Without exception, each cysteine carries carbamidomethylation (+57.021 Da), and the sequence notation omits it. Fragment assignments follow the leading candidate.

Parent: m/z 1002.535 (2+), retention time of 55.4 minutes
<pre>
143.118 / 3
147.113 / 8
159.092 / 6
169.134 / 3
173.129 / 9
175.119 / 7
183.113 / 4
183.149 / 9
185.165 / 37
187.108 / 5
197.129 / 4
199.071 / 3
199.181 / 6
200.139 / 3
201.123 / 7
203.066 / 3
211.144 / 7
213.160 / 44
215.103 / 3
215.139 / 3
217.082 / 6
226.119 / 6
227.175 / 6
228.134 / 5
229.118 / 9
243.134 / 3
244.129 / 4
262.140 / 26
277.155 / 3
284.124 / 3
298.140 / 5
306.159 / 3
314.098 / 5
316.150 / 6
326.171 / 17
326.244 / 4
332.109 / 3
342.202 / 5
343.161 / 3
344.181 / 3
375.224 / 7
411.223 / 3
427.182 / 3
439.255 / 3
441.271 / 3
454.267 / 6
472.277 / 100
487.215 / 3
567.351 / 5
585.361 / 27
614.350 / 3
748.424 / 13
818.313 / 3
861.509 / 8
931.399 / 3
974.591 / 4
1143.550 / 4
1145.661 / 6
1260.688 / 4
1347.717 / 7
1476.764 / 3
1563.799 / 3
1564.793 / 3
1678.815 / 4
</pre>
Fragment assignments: y4 = 472.277, b2 = 213.160, a2 = 185.165, y5 = 585.361, y2 = 262.140, int. PLD = 326.171, y6 = 748.424, int. LP-CO = 183.149, int. ID = 229.118, y7 = 861.509, y1 = 147.113, int. LP = 211.144, y12 = 1347.717, int. ID-CO = 201.123, y3 = 375.224, int. SE = 217.082, y10 = 1145.661, int. IDS = 316.150, int. LI-CO = 199.181, y4-H2O = 454.267, int. LI = 227.175, int. LID = 342.202, int. IDS-H2O = 298.140, int. DSE-H2O = 314.098, int. NL = 228.134, y5-H2O = 567.351, y2-H2O = 244.129, y15 = 1678.815, b11 = 1143.550, b3 = 326.244, y11 = 1260.688, y8 = 974.591, y14 13C = 1564.793, int. DSE = 332.109, y14 = 1563.799, int. NL-CO = 200.139, int. SE-H2O = 199.071, int. LY = 277.155, b4 = 441.271, int. DS = 203.066, y13 = 1476.764, int. LPLD = 439.255
Proposed peptides:
* VLIDSESN[+0.9840]GNLLYLPLDK [high]
PTMs: deamidation on N8
Chemical formula: C90H146N20O31
Backbone bonds with an ion: 15 of 17
Species: Aliivibrio salmonicida
Measured neutral mass: 2003.055 Da
Order not shown by the fragments: V1-L2, G9-N10

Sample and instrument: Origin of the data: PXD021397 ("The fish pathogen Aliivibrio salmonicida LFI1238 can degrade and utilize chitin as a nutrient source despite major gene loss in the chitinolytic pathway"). The sample originates from Aliivibrio salmonicida LFI1238. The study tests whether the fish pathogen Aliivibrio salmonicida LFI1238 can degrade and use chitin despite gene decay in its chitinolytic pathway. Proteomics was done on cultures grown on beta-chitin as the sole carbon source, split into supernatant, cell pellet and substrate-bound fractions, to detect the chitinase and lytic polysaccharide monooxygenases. Cultures in minimal medium with 1% beta-chitin harvested at mid-exponential phase; supernatant, pellet and chitin-bound fractions; BugBuster lysis, TCA precipitation, short SDS-gel cleanup, in-gel trypsin digestion, C18 ZipTip; label-free LC-MS/MS on Q Exactive. Sample details: strain: LFI1238; medium: minimal medium with 1% beta-chitin as sole carbon source; time: mid-exponential phase. Proteins were proteolysed with trypsin. Spectra were recorded on Q Exactive using HCD fragmentation.